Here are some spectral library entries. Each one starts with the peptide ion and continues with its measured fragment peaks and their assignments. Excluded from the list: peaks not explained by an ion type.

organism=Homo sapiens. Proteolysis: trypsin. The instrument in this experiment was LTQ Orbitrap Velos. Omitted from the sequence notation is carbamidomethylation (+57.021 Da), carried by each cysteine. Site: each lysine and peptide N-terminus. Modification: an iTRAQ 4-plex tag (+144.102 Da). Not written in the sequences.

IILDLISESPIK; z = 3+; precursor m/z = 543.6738
<pre>
> 102.055  4% "immonium E"
> 157.097  3% "internal-SP-CO"
> 183.149  7% "internal-PI-CO"
> 185.091  2% "internal-SP"
> 189.087  6% "internal-SE-CO"
> 199.071  5% "internal-SE-H2O"
> 211.144  3% "internal-PI"
> 217.082  12% "internal-SE"
> 227.176  1% "internal-IL"
> 230.198  2% "a(1)"
> 251.180  18% "y(3)^2"
> 258.194  8% "b(1)"
> 285.688  2% "y(4)-H2O^2"
> 286.105  2% "internal-SES-H2O"
> 291.215  55% "y(1)"
> 294.696  4% "y(4)^2"
> 304.113  2% "internal-SES"
> 371.278  5% "b(2)"
> 404.299  12% "y(2)"
> 484.362  9% "b(3)"
> 501.352  46% "y(3)"
> 570.375  4% "y(4)-H2O"
> 588.385  21% "y(4)"
> 599.389  100% "b(4)"
> 684.481  5% "a(5)"
> 699.419  3% "y(5)-H2O"
> 712.473  42% "b(5)"
> 717.430  2% "y(5)"
> 786.454  1% "y(6)-H2O"
> 804.459  13% "y(6)"
> 825.563  2% "b(6)"
> 894.580  4% "b(7)-H2O"
</pre>
Confidence: 99%